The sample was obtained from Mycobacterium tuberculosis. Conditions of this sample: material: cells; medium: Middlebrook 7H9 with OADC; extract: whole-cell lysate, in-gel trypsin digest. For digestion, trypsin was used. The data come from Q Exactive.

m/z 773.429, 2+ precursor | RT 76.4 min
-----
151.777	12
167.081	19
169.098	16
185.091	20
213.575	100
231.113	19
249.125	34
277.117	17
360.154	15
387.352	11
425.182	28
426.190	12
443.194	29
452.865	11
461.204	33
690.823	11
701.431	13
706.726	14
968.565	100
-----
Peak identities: {"y6": 701.431, "y9 +PAV": 968.565, "b2 +EF": 277.117, "b3-18": 360.154, "b4-18": 461.204, "a2": 249.125, "internal PA": 169.098}
Match: EFTTVPAVLAEQLK (60%)
Precursor neutral mass: 1544.843 Da